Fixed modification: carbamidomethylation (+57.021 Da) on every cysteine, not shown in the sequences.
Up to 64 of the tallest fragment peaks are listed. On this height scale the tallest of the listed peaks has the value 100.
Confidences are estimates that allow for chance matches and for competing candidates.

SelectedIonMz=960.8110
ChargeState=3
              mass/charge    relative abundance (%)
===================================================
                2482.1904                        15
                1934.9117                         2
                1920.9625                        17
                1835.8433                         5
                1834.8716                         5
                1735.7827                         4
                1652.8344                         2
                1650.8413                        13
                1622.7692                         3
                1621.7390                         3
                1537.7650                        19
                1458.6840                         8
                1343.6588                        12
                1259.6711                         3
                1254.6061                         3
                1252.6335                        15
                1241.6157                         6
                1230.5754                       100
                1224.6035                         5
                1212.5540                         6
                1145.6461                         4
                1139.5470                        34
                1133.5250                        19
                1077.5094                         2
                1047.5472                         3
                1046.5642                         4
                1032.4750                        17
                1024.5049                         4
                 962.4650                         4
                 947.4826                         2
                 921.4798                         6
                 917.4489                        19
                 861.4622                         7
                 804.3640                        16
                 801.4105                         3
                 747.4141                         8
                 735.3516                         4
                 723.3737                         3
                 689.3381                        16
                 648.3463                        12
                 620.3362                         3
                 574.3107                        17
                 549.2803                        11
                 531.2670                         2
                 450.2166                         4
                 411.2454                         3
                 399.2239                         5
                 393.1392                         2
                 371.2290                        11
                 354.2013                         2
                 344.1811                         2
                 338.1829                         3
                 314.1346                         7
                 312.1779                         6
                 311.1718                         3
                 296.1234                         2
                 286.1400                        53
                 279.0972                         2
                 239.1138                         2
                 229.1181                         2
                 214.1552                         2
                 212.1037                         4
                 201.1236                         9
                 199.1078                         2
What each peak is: 312.18 = y(2), 411.25 = y(3), 574.31 = y(4), 689.34 = y(5), 804.36 = y(6), 917.45 = y(7), 1032.48 = y(8), 1133.53 = y(9), 1230.58 = y(10), 1343.66 = y(11), 1458.68 = y(12), 1621.74 = y(13), 1735.78 = y(14), 1834.87 = y(15), 2482.19 = y(21), 1241.62 = y(21)(2+), 286.14 = b(3), 399.22 = b(4), 1046.56 = b(10), 1259.67 = b(12), 1537.77 = b(14), 1650.84 = b(15), 450.22 = y(7)-18(2+), 1212.55 = y(10)-18, 1077.51 = y(18)-18(2+), 371.23 = a(4), 199.11 = int(PT), 201.12 = int(VT), 212.10 = int(PN), 229.12 = int(LD), 239.11 = int(TH), 279.10 = int(YD), 296.12 = int(PTD-18), 311.17 = int(PNV), 314.13 = int(PTD), 338.18 = int(VTH), 393.14 = int(NYD), 549.28 = int(PNVTH), 648.35 = int(PNVTHV)
Possible sequences: {"GLDIPNVTHVVNYDLPTDIDDYVHR": "high"}
Modified residues: none
Theoretical neutral mass: 2879.4090 Da
Share of listed intensity explained: 76%
Bonds covered: 16 of 24
Measured neutral mass: 2879.411 Da
Order not shown by the fragments: G1-D3, P5-V10, H24-R25

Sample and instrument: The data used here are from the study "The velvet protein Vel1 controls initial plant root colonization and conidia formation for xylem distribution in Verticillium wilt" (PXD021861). Sample from Verticillium dahliae JR2. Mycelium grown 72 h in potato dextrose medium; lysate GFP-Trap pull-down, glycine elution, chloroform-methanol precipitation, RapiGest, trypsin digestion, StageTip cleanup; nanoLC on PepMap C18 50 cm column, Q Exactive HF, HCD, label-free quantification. Sample details: strain: JR2; material: mycelium; medium: potato dextrose medium; time: 72 h growth; extract: GFP-Trap affinity pull-down. enzyme=trypsin. Note that the instrument was Q Exactive HF. Multiply charged fragments may be listed at their singly charged m/z, since the data were charge-deconvoluted.